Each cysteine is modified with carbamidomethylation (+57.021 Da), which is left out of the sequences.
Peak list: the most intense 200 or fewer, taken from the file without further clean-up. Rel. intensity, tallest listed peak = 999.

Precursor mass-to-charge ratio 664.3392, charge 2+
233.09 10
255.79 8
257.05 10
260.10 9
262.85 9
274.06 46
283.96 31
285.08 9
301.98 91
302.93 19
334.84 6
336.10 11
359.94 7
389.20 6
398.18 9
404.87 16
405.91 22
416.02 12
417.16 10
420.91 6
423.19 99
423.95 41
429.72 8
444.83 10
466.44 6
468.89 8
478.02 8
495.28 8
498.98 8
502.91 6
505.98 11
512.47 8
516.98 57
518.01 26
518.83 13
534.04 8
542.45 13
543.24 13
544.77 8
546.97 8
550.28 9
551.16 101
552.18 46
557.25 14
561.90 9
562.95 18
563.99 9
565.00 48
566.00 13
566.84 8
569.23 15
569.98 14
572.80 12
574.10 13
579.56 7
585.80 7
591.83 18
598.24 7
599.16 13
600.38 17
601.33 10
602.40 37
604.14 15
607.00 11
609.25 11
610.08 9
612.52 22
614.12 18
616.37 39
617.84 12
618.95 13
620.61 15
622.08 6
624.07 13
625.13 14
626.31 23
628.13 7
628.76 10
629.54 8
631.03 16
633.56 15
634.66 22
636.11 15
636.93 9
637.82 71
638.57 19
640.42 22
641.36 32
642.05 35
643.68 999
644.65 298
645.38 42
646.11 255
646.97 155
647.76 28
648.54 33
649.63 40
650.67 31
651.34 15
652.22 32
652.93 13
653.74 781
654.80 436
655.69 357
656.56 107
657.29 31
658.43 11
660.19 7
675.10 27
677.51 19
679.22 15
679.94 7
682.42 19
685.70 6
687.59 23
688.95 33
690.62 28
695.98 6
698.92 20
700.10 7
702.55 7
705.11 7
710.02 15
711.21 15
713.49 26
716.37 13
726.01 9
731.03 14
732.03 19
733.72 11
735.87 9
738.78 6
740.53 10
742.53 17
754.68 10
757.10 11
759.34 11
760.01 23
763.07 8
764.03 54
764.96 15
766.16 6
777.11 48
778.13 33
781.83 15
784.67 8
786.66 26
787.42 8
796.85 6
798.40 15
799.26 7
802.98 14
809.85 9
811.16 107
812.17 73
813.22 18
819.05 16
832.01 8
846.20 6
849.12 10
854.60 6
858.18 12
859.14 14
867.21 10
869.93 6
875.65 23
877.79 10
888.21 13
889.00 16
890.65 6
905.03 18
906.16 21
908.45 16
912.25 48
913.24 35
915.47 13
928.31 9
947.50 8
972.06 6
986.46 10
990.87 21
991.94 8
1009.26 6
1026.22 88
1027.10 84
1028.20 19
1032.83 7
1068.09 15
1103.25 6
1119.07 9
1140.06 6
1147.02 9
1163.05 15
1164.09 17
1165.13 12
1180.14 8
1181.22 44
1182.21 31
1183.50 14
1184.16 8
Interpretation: DWNTFLQYLK
Certainty: weak
Close rivals: DWNTFIQYLK (weak)
The sequence fits with Ile and with Leu.
Annotated peaks for the leading candidate:
646.11 → b5-H2O
811.16 → y6
551.16 → y4
423.19 → y3
301.98 → b2
1026.22 → y8
516.98 → b4
777.11 → b6
912.25 → y7
552.18 → y4 isotope
1181.22 → b9
913.24 → y7 isotope
1182.21 → b9 isotope
283.96 → b2-H2O
518.01 → b4 isotope
760.01 → b6-NH3

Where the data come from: The digesting enzyme was trypsin. Peptide fragmentation: CID. Fragment masses are of low resolution, good to about 0.5 m/z.